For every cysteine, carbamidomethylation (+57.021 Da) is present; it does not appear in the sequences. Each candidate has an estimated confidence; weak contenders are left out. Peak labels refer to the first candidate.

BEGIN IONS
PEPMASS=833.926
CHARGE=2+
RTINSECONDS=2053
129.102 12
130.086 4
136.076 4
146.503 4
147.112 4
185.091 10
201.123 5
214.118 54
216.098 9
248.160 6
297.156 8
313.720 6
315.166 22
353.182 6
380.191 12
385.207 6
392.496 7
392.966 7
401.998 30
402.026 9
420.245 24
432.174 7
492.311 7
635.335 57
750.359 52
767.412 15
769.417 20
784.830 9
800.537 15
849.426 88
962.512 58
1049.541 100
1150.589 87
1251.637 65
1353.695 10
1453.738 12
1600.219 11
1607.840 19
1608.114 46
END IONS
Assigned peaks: [(129.10, "y1-H2O"), (130.09, "y1-NH3"), (147.11, "y1"), (201.12, "internal SL"), (214.12, "b2"), (216.10, "internal NT"), (248.16, "y2"), (297.16, "b3-H2O"), (315.17, "b3"), (420.25, "y4"), (432.17, "internal DSQT"), (635.34, "y6"), (750.36, "y7"), (849.43, "y8"), (962.51, "y9"), (1049.54, "y10"), (1150.59, "y11"), (1251.64, "y12"), (1453.74, "y14")]
Match: VNTTTTSLVDSQTATK 0.99
Formula: C68H119N19O29 | Monoisotopic mass: 1665.8421 Da | Share of listed intensity explained: 73% | Backbone bonds with an ion: 12 of 15 | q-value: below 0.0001 | Taxon: Schistosoma mansoni | Measured neutral mass: 1665.837 Da | Residues the ladder does not order: V1-N2, S11-Q12, T13-A14

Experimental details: Species: Schistosoma mansoni. Recorded for this sample: material: esophageal fragment of adult worm; time: adult, 45 days after mouse infection. The proteins were cleaved with trypsin. Note that the instrument was Q Exactive HF.